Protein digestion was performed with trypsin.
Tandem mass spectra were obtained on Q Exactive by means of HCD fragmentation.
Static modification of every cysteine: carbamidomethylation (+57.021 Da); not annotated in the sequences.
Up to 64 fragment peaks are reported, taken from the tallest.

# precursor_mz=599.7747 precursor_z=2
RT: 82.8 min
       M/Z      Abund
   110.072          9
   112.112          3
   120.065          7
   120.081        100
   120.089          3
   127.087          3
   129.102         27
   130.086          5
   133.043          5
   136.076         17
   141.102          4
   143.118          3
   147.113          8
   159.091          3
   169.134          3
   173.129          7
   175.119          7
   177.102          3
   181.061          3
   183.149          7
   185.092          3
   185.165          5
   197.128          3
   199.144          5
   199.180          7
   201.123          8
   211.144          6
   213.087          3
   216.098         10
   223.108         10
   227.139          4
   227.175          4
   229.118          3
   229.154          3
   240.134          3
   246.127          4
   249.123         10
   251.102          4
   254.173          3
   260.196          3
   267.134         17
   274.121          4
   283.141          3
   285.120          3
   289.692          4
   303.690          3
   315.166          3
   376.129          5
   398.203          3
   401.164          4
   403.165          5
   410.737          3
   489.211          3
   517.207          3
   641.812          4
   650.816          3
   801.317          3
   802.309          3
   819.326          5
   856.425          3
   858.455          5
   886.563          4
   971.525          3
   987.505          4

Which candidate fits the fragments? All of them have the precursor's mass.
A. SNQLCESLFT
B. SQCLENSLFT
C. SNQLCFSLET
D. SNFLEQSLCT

B
Totals of matched b and y ions: 3 for A, 6 for B, 1 for C and 1 for D.

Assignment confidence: 0.99
What each peak is: 120.07 [y1], 267.13 [y2], 216.10 [b2], 376.13 [b3], 489.21 [b4], 819.33 [b7], 249.12 [y2-18], 801.32 [b7-18], 802.31 [b7-17], 315.17 [internal NSL], 403.17 [internal CLE], 517.21 [internal CLEN], 120.08 [immonium F], 133.04 [immonium C(cam)]